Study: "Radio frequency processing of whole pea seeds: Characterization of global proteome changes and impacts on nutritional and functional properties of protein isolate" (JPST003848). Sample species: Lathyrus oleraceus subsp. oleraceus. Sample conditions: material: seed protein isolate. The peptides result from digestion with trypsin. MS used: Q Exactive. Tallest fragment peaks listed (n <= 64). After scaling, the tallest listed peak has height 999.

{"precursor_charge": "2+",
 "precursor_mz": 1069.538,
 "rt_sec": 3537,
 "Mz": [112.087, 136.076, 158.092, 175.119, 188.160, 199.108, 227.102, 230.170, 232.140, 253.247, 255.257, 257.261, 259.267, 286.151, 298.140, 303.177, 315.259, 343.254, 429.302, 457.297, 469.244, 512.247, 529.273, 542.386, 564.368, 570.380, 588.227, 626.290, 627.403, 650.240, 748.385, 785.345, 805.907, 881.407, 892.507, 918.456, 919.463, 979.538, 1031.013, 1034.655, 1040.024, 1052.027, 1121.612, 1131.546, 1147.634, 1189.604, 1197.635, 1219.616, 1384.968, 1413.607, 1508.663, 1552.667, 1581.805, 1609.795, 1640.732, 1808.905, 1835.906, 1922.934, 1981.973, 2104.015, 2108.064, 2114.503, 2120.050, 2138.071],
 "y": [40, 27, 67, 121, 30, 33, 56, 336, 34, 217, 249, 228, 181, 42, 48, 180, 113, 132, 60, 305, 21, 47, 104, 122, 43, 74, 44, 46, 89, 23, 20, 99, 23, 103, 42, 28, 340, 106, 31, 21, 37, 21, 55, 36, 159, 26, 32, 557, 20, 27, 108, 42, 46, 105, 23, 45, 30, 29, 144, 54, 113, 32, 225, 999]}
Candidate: (+229.16)-LNIGPSSSPDIYNPEAGR with a sodium ion in place of a proton (+21.982 Da) (unlocalised) - 90%
Measured neutral mass: 2137.061 Da
Fragment assignments: imm(R-NH3) (112.09), imm(Y) (136.08), y1-NH3 (158.09), y1 (175.12), intact tag (230.17), y2 (232.14), y3-NH3 (286.15), internal PEA (298.14), y3 (303.18), a1 (315.26), b1 (343.25), a2 (429.30), b2 (457.30), y5-NH3 (512.25), y5 (529.27), a3 (542.39), b3 (570.38), y6-NH3 (626.29), b4 (627.40), y8 (919.46), b10 (1219.62), a13 (1581.81), b13 (1609.80), b15 (1835.91), prec (2138.07)